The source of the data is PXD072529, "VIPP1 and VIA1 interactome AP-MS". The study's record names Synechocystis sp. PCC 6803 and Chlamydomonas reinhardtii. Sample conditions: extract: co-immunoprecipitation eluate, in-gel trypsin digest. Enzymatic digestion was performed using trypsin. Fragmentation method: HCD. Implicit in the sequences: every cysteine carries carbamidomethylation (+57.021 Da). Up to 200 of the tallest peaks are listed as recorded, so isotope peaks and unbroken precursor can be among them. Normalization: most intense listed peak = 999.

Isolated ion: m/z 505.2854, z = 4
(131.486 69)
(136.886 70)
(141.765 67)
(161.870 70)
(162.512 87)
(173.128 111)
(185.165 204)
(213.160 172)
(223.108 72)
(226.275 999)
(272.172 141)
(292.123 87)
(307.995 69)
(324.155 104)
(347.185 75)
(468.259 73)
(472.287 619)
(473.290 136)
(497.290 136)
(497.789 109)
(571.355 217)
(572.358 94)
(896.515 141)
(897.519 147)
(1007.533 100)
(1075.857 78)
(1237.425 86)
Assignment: VLLTLEDGPSPPEVVTVPR, probable, 90%
Calculated monoisotopic mass: 2017.1096 Da; Explained intensity: 54%; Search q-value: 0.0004; Precursor neutral mass: 2017.112 Da
Ion assignments:
| m/z | ion |
|---|---|
| 272.172 | y2 +PR |
| 472.287 | y4 +TV |
| 571.355 | y5 +V |
| 896.515 | y8 +PEV |
| 497.290 | y9^2 +P |
| 213.160 | b2 +VL |
| 1007.533 | b10-H2O |
| 185.165 | a2 |
| 324.155 | internal PPE |
| 473.290 | y4+i |
| 497.789 | y9^2+i |
| 572.358 | y5+i |
| 897.519 | y8+i |